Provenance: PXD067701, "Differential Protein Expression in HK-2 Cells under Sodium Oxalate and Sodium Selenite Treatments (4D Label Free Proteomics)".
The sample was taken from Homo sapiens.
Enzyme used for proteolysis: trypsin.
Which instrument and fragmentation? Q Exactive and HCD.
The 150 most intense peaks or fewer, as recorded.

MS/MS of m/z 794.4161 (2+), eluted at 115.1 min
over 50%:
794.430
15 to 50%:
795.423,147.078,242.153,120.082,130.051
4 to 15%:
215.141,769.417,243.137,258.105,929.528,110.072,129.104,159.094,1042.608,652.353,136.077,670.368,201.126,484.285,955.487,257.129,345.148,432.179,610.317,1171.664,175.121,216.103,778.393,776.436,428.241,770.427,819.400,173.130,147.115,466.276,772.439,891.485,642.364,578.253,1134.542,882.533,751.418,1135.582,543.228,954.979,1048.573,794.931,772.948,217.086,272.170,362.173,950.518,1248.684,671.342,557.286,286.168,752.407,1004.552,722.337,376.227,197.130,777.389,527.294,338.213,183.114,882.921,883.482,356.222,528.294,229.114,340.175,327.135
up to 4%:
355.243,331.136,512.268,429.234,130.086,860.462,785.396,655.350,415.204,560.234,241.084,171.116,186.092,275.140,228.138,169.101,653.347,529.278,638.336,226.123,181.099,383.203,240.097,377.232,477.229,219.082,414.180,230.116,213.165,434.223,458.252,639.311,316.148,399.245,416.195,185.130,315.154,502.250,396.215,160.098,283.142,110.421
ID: EILQWVLQTDSQQ (confident, 99%)
Formula: C70H110N18O24
Calculated monoisotopic mass: 1586.7940 Da
Matched intensity: 25%
Bonds covered: 10 of 12
Protein match: Leucine-rich repeat-containing protein 59 (LRRC59, Q96AG4)
Organism: Homo sapiens
Observed mass: 1586.818 Da
Peptide ends: one end was not made by the enzyme
Peak annotations:
* 147.08 = y1
* 130.05 = y1-NH3
* 215.14 = a2
* 243.14 = b2
* 159.09 = imm W
* 652.35 = b5-H2O
* 670.37 = b5
* 484.29 = b4
* 257.13 = y2-H2O
* 345.15 = y3-NH3
* 432.18 = int(QTDS)
* 819.40 = y7
* 466.28 = b4-H2O
* 578.25 = y5
* 882.53 = b7
* 751.42 = b6-H2O
* 362.17 = y3
* 752.41 = b6-NH3
* 338.21 = b3-H2O
* 356.22 = b3
* 355.24 = int(ILQ)
* 560.23 = y5-H2O
* 275.14 = y2
* 653.35 = b5-NH3
* 399.25 = int(WVL)
* 160.10 = imm W+i